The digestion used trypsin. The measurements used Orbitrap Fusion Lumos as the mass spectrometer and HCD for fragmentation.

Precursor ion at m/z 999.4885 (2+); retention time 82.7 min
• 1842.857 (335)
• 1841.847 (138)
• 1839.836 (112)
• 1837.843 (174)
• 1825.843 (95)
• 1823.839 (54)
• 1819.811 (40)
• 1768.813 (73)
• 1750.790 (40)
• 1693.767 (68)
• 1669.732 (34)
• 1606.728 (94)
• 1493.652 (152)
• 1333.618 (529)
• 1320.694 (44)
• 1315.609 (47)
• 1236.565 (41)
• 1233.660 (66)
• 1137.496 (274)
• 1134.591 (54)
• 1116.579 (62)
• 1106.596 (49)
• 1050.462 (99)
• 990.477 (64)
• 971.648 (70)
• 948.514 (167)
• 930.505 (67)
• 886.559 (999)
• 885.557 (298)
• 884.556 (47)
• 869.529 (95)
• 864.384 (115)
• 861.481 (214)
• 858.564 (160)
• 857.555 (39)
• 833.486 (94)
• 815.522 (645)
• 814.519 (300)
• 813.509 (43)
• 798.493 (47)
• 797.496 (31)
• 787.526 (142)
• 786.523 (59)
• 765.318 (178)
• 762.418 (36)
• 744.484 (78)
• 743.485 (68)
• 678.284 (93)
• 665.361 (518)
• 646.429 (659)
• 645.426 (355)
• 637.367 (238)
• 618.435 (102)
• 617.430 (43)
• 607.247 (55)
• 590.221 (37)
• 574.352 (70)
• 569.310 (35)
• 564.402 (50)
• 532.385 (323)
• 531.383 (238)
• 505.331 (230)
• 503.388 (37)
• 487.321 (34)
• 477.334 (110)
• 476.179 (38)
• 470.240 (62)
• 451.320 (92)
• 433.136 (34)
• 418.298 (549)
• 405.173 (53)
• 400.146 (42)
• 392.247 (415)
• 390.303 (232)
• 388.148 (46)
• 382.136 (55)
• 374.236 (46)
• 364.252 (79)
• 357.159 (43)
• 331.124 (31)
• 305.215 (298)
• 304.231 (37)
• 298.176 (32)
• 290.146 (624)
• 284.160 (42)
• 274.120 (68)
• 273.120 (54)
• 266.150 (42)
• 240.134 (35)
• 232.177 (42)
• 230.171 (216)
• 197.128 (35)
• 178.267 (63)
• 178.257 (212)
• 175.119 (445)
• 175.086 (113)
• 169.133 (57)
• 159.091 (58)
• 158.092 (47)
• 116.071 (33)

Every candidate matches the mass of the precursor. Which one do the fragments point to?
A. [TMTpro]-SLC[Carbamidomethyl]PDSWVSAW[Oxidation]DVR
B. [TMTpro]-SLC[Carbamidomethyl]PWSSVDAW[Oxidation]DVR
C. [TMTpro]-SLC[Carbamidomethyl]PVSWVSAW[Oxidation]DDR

[TMTpro]-SLC[Carbamidomethyl]PVSWVSAW[Oxidation]DDR, option C. Matched ions (b and y): 10 for A, 10 for B and 22 for C.

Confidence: 90%
Peak identities: 158.092 y1-NH3, 159.091 W immonium, 175.119 y1, 266.150 int PVS-H2O, 273.120 y2-NH3, 284.160 int PVS, 290.146 y2, 305.215 intact tag, 357.159 int C[Carbamidomethyl]PV, 364.252 a1, 388.148 y3-NH3, 392.247 b1, 405.173 y3, 433.136 int W[Oxidation]DD, 470.240 int LC[Carbamidomethyl]PV, 476.179 int SAW[Oxidation]D, 477.334 a2, 487.321 b2-H2O, 505.331 b2, 569.310 int PVSWV, 590.221 y4-NH3, 607.247 y4, 637.367 a3, 665.361 b3, 678.284 y5, 762.418 b4, 765.318 y6, 833.486 a5, 861.481 b5, 864.384 y7, 930.505 b6-H2O, 948.514 b6, 990.477 parent-H2O++, 1050.462 y8, 1106.596 a7, 1116.579 b7-H2O, 1134.591 b7, 1137.496 y9, 1233.660 b8, 1236.565 y10, 1315.609 y11-H2O, 1320.694 b9, 1333.618 y11, 1493.652 y12, 1606.728 y13